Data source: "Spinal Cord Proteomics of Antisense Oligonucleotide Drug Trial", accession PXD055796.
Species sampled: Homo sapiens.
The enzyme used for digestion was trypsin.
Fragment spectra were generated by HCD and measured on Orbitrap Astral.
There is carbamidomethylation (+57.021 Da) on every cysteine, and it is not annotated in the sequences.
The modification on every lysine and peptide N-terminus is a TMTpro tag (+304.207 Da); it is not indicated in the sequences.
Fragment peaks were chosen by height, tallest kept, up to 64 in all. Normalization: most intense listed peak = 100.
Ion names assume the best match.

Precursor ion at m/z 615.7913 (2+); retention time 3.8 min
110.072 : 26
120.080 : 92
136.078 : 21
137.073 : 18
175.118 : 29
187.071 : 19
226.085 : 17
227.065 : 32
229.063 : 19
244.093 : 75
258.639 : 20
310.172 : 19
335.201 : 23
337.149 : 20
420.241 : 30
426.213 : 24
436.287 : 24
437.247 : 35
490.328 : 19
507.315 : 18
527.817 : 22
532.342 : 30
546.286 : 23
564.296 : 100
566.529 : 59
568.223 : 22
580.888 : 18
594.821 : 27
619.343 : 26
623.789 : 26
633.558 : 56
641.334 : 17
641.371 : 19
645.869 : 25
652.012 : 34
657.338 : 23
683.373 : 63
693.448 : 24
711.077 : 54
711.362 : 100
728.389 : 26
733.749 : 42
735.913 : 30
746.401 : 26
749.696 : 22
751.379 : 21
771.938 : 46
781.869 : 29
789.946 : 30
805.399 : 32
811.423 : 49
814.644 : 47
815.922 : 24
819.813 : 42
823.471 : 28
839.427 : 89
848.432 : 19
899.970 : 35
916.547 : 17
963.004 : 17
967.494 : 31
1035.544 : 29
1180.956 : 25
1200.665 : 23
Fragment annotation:
420.241,b1
564.296,b3
711.362,b4
839.427,b5
244.093,y2-NH3
546.286,b3-H2O
683.373,a4
811.423,a5
120.080,Imm-F
Sequence: DSGFQMNQ
Posterior probability: 90%
Mods: only the fixed ones
Chemical formula: C45[13C]7H80N12[15N]2O18S
Error: +0.7 ppm
Intensity explained: 29%
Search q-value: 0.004
Source protein: Serotransferrin (TF, P02787)
Residues: 123-130
Termini: one end was not made by the enzyme
Residues whose order the peaks leave open: S2-G3, M6-Q8